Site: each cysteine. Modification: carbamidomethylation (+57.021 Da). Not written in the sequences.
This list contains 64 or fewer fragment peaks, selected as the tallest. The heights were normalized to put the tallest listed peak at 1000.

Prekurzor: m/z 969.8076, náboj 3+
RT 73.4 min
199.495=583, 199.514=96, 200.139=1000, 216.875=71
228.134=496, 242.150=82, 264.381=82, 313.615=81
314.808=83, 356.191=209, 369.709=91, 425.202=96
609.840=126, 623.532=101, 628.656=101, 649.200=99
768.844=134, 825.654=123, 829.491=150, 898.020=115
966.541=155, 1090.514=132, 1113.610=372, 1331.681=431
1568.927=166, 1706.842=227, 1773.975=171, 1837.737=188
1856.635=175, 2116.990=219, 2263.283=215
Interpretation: NIQPENETYLCTLSMFHSLNLINR
Confidence: fairly confident
Other candidates: none close
Matched intensity: 45%
Backbone bonds with an ion: 6 of 23
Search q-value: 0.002
Order not fixed by the main ion series: N1-I2, P4-L13, S14-M15, S18-R24
Matched peaks:
y7	829.491
y8	966.541
y9	1113.610
y11	1331.681
b2	228.134
b3	356.191
a2	200.139
int. IQ	242.150

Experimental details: The sample material stems from Schistosoma mansoni. The proteins were cleaved with trypsin.